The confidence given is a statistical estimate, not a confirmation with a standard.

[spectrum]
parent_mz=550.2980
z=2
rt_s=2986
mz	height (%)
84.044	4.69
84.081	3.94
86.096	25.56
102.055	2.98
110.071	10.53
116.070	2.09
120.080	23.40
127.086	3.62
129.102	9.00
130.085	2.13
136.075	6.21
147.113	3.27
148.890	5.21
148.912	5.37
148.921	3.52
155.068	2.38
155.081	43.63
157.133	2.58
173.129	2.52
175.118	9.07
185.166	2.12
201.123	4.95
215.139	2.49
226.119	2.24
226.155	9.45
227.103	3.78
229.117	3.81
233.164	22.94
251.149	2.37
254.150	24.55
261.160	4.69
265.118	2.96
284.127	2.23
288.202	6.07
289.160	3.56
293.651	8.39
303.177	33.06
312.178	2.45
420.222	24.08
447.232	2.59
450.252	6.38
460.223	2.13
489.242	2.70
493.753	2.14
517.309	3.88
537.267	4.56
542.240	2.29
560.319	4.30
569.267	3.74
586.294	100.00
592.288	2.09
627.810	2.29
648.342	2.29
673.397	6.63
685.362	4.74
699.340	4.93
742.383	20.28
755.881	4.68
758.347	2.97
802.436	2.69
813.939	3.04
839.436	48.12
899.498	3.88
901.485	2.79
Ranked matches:
  LFPGVPADQR, near certain, 99%
Mods: none
Elemental formula: C50H78N14O14
Mass error: -0.7 ppm
Bonds covered: 8 of 9
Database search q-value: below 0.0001
Source protein: Chitobiosyldiphosphodolichol beta-mannosyltransferase (TGME49_230590, S8GB19)
Species: Toxoplasma gondii
Observed mass: 1098.581 Da
Residues whose order the peaks leave open: A7-D8
Peak assignments:
- y1, 175.118
- y2, 303.177
- y4, 489.242
- y5, 586.294
- y5++, 293.651
- y6, 685.362
- y7, 742.383
- y8, 839.436
- y8++, 420.222
- y9++, 493.753
- b2, 261.160
- y5-NH3, 569.267
- a2, 233.164
- int. PG-CO, 127.086
- int. PG, 155.081
- int. PGV, 254.150
- int. PGVPAD, 537.267
- immonium Q-NH3, 84.044
- immonium L/I, 86.096
- immonium F, 120.080

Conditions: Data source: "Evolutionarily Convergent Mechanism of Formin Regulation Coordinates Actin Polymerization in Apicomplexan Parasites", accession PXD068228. The sample was obtained from Toxoplasma gondii ME49. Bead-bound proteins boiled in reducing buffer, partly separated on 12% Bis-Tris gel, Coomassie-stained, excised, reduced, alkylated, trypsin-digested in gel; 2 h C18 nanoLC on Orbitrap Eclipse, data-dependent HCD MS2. Experimental condition: strain: ME49; extract: in-gel tryptic digest. Peptides were produced with trypsin as the protease. The instrument was Orbitrap Eclipse.